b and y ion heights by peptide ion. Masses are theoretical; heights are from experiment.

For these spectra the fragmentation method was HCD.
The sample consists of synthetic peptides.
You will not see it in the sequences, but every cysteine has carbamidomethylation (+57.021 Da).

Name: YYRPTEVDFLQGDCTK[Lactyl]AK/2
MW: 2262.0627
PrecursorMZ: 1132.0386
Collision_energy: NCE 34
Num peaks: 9
147.113 32 y1
218.150 39 y2
418.266 45 y3
483.235 40 b3
1024.473 100 b8
1171.542 31 b9
1284.626 45 b10
1412.684 42 b11
1584.733 51 b13

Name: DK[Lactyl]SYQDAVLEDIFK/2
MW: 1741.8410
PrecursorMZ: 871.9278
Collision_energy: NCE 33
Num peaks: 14
147.113 16 y1
294.181 36 y2
316.150 100 b2
403.182 77 b3
407.265 17 y3
522.292 39 y4
651.335 28 y5
764.419 59 y6
863.487 26 y7
934.524 31 y8
1049.551 48 y9
1177.610 28 y10
1340.673 35 y11
1427.705 66 y12

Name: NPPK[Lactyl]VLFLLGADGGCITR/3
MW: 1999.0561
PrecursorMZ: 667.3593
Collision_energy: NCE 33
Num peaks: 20
175.119 25 y1
212.103 6 b2
276.167 17 y2
309.156 2 b3
332.166 2 y6^2+
361.216 8 b6^2+
389.251 16 y3
434.750 14 b7^2+
491.292 10 b8^2+
509.272 12 b4
606.303 11 y5
608.340 28 b5
663.324 28 y6
696.869 7 y13^2+
721.424 67 b6
868.493 100 b7
906.410 50 y9
981.577 89 b8
1094.661 7 b9
1151.682 3 b10

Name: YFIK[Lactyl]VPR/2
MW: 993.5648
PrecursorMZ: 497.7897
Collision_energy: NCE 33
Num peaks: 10
175.119 10 y1
272.172 19 y2
311.139 23 b2
342.724 9 y5^2+
371.240 19 y3
416.258 2 y6^2+
424.223 1 b3
571.356 74 y4
684.440 100 y5
831.509 29 y6

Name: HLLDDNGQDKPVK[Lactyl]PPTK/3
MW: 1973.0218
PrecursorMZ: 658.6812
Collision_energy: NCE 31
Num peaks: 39
147.113 21 y1
240.134 1 b4^2+
248.160 8 y2
251.150 87 b2
297.648 3 b5^2+
345.213 14 y3
364.234 9 b3
371.229 1 y6^2+
383.180 2 b7^2+
419.755 10 y7^2+
442.266 100 y4
447.209 4 b8^2+
479.261 10 b4
483.803 11 y8^2+
504.723 4 b9^2+
594.288 18 b5
605.346 9 y10^2+
617.297 4 b11^2+
633.856 1 y11^2+
642.382 37 y5
666.831 1 b12^2+
690.878 14 y12^2+
708.331 10 b6
741.451 7 y6
748.391 8 y13^2+
765.353 6 b7
766.889 7 b13^2+
805.905 21 y14^2+
838.503 67 y7
862.447 55 y15^2+
893.411 7 b8
914.465 2 b16^2+
918.989 14 y16^2+
966.598 2 y8
1008.438 22 b9
1081.625 7 y9
1136.533 4 b10
1233.586 4 b11
1380.748 2 y12

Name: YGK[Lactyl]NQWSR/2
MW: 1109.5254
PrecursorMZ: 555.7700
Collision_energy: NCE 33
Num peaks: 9
175.119 100 y1
221.092 8 b2
262.151 27 y2
421.208 16 b3
448.230 25 y3
576.289 14 y4
690.332 35 y5
890.448 6 y6
947.469 20 y7

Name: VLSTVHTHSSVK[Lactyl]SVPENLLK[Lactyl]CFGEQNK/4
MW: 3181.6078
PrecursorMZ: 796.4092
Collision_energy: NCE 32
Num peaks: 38
147.113 48 y1
213.160 30 b2
261.156 52 y2
300.192 5 b3
361.677 7 y6^2+
389.214 25 y3
401.239 2 b4
500.308 7 b5
518.257 9 y4
525.272 6 b10^2+
541.750 2 y8^2+
574.807 4 b11^2+
575.278 92 y5
583.294 3 y14^3+
598.292 4 y9^2+
637.367 17 b6
654.834 10 y10^2+
663.353 3 b18^3+
674.865 51 b12^2+
718.381 23 b13^2+
722.347 66 y6
767.915 40 b14^2+
816.441 1 b15^2+
849.423 1 y21^3+
875.473 5 b8
880.963 27 b16^2+
928.132 7 y23^3+
937.984 54 b17^2+
962.505 4 b9
994.526 100 b18^2+
1049.537 3 b10
1051.068 30 b19^2+
1082.494 2 y8
1148.606 27 b11
1308.662 1 y10
1348.722 31 b12
1435.754 3 b13
1534.822 49 b14

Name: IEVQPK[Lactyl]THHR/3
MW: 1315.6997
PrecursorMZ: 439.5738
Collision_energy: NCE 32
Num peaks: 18
156.593 1 y2^2+
175.119 24 y1
225.122 1 y3^2+
243.134 47 b2
312.178 13 y2
342.202 4 b3
375.704 3 y5^2+
424.230 100 y6^2+
449.237 10 y3
470.261 1 b4
488.260 5 y7^2+
537.794 10 y8^2+
550.284 17 y4
602.315 12 y9^2+
750.401 6 y5
767.430 1 b6
847.453 98 y6
975.512 5 y7